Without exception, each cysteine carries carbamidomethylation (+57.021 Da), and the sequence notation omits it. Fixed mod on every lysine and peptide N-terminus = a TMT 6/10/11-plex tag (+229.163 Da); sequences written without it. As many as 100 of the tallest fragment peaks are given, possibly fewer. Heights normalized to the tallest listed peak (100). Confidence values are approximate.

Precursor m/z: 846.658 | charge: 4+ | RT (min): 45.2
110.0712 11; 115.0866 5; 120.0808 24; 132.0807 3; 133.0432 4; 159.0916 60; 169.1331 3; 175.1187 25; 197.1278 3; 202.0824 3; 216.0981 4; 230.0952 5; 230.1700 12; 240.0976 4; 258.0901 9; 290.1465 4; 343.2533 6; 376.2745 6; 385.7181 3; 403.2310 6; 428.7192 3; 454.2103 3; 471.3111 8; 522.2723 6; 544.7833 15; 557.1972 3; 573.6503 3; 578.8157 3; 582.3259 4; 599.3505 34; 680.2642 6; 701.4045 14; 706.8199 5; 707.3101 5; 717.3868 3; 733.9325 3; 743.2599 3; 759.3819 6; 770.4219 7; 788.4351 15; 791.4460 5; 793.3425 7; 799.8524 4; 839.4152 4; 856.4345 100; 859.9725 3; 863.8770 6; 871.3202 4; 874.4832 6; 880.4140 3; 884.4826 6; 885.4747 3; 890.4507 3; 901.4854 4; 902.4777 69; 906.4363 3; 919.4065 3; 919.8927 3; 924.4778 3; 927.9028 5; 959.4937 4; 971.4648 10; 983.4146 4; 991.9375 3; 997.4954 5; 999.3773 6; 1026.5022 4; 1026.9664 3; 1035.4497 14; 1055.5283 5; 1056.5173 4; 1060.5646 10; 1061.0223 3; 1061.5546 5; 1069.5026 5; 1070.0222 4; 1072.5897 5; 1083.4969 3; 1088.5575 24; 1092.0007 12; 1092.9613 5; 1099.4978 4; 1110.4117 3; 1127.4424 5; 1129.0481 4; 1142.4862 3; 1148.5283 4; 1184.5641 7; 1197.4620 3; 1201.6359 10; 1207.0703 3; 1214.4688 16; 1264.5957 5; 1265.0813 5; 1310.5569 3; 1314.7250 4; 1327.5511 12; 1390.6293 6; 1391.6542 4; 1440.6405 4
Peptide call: LQETSNWLLSQQQADGSFQDPCPVLDR + a sodium ion in place of a proton (+21.982 Da) (site open) [highly likely]
Source protein: Complement C4-A (C4A, P0C0L4) | Location: 1100-1126 | Measured neutral mass: 3382.603 Da
Explained peaks: 175.1187 (y1); 290.1465 (y2); 403.2310 (y3); 599.3505 (y5); 759.3819 (y6); 856.4345 (y7); 428.7192 (y7 2+); 971.4648 (y8); 1390.6293 (y12); 799.8524 (y14 2+); 863.8770 (y15 2+); 927.9028 (y16 2+); 991.9375 (y17 2+); 1035.4497 (y18 2+); 1092.0007 (y19 2+); 1148.5283 (y20 2+); 343.2533 (b1); 471.3111 (b2); 701.4045 (b4); 788.4351 (b5); 902.4777 (b6); 1088.5575 (b7); 1201.6359 (b8); 1314.7250 (b9); 582.3259 (y5-NH3); 839.4152 (y7-NH3); 919.4065 (y16-NH3 2+); 983.4146 (y17-NH3 2+); 770.4219 (b5-H2O); 874.4832 (a6); 1060.5646 (a7); 169.1331 (internal PV-CO); 197.1278 (internal PV); 202.0824 (internal SN); 216.0981 (internal SQ); 230.0952 (internal PC-CO); 258.0901 (internal PC); 454.2103 (internal PCPV); 120.0808 (immonium F); 133.0432 (immonium C(cam)); 159.0916 (immonium W); 230.1700 (tag ion)

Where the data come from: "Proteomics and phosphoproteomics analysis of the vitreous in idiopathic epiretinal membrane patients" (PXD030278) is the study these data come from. Sample from Homo sapiens. The sample: material: vitreous humor. The digest was prepared with trypsin. Which instrument and fragmentation? Orbitrap Exploris 480 and HCD.